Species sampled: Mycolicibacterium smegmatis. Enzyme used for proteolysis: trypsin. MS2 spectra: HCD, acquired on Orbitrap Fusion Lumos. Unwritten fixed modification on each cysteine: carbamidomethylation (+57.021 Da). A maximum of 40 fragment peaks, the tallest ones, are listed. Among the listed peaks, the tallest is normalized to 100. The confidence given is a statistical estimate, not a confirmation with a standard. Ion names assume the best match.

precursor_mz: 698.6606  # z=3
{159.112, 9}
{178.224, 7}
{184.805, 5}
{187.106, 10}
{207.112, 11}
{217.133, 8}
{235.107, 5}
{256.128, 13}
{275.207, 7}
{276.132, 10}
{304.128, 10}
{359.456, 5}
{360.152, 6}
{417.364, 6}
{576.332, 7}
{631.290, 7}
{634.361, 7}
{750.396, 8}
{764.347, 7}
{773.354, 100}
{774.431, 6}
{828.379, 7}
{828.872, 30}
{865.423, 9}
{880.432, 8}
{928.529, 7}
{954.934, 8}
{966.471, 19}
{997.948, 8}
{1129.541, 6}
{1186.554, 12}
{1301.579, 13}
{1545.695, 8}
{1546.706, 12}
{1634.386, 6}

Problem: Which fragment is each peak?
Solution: 275.207 = y2 +KK; 576.332 = y5 +ATE; 750.396 = y7 +SS; 865.423 = y8 +D; 966.471 = y9 +T; 1129.541 = y10 +Y; 1186.554 = y11 +G; 1301.579 = y12 +D; 1545.695 = y14 +PF; 773.354 = y14²⁺; 997.948 = y18²⁺; 187.106 = b2 +VS; 764.347 = y14-H2O²⁺; 828.379 = y15-H2O²⁺; 828.872 = y15-NH3²⁺; 256.128 = b3-H2O; 159.112 = a2; 207.112 = int SF-CO; 235.107 = int SF; 276.132 = int FQ; 360.152 = int PFD; 1546.706 = y14 13C

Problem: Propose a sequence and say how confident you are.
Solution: VSSFQPFDGYTDSSATEKK, 0.99

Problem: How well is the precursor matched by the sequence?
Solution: The calculated value is m/z 698.6603, and the resulting error is +0.5 ppm.

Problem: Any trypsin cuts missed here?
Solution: The count is 1, after K18.

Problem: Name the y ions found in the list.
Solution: y2, y5, y7, y8, y9, y10, y11, y12, y14 and y18.